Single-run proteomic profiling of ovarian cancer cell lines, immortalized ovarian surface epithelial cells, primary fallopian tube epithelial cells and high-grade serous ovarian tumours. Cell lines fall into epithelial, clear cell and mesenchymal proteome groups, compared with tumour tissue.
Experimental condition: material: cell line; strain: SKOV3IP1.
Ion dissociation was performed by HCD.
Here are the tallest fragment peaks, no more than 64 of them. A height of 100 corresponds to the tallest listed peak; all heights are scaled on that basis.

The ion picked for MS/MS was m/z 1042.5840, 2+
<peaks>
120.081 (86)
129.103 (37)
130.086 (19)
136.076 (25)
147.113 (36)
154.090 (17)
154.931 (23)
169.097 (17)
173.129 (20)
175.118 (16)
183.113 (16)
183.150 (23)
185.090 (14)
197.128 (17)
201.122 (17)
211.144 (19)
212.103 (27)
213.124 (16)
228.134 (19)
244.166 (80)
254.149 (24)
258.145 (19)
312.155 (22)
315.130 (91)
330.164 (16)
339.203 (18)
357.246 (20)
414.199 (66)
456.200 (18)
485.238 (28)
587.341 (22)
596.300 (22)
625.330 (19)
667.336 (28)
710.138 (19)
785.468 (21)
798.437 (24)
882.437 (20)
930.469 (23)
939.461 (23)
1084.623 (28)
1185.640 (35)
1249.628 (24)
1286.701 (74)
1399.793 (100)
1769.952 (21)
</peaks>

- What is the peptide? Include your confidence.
  1. DAAGVASLLTTAEVVVTEIPK, firm, 99%

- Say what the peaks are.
  y1-H2O (129.103), y1-NH3 (130.086), y1 (147.113), internal SL-CO (173.129), internal SL-H2O (183.113), internal IP-CO (183.150), internal SL (201.122), internal IP (211.144), internal AGV (228.134), y2 (244.166), internal VAS (258.145), internal VTE-H2O (312.155), b4 (315.130), internal VTE (330.164), y3 (357.246), b5 (414.199), b6 (485.238), y5 (587.341), b8-H2O (667.336), y7 (785.468), b9 (798.437), y10 (1084.623), y12 (1286.701), y13 (1399.793)